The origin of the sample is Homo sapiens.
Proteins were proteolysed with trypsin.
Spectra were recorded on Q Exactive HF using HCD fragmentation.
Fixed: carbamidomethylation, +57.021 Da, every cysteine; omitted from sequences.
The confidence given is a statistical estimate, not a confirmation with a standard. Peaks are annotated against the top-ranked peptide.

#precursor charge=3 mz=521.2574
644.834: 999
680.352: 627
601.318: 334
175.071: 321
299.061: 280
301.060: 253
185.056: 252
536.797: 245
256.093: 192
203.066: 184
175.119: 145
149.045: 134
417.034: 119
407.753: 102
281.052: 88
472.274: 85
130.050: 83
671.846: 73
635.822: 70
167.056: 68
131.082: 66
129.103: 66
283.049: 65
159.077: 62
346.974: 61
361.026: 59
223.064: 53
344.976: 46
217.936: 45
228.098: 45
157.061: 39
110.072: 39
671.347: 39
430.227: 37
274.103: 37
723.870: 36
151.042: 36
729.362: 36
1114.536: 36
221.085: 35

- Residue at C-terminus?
  Arginine, written R.

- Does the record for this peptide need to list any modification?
  None.

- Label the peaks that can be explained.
  y1 = 175.119; y8++ = 407.753; y9++ = 472.274; y10++ = 536.797; y11++ = 601.318; y12++ = 644.834; y12+++ = 430.227; y13++ = 680.352; y14++ = 723.870; b2 = 203.066; b3 = 274.103; y13-H2O++ = 671.347; b2-H2O = 185.056; b3-H2O = 256.093; a2 = 175.071; SA-CO internal = 131.082; SA internal = 159.077

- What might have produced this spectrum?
  DSASEEEARVGAGKR [99%]